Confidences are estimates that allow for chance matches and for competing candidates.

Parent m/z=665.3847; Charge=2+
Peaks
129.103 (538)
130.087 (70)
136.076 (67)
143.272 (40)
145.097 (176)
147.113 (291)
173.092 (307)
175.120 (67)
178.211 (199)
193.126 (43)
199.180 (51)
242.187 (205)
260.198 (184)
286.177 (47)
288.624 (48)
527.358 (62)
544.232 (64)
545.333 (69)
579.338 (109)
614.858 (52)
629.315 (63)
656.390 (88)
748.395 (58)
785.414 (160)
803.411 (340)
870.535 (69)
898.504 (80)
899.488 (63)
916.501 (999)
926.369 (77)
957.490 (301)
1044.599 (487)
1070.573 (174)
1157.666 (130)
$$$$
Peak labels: y1 +K (147.11); y2 +I (260.20); y5 +GDI (545.33); y7 +EE (803.41); y8 +L (916.50); y9 +K (1044.60); y10 +L (1157.67); y10 2+ (579.34); y11 2+ +A (614.86); b2 +TA (173.09); b3 +L (286.18); b5 +KL (527.36); b6 +E (656.39); b9 +EGD (957.49); b10 +I (1070.57); y1-H2O (129.10); y1-NH3 (130.09); y2-H2O (242.19); y7-H2O (785.41); y8-H2O (898.50); y8-NH3 (899.49); a2 (145.10)
Proposed peptide: TALKLEEGDIIK
Match confidence: 99%
Other contenders: nothing close
Modifications: none
Theoretical neutral mass: 1328.7551 Da
Precursor error: -0.2 ppm
Intensity explained: 85%
Bonds covered: 10 of 11
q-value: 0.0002
Observed mass: 1328.755 Da
Stretches of unproven order: G8-D9

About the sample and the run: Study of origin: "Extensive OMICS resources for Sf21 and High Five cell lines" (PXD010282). Species in the dataset: Spodoptera frugiperda and Trichoplusia ni. Sample details: strain: High Five; material: cells; extract: tryptic peptides, high pH reversed-phase prefractionated; method: MaxQuant Andromeda peak list, HCD FTMS. Digestion was done with trypsin. Multiply charged fragments may be listed at their singly charged m/z, since the data were charge-deconvoluted.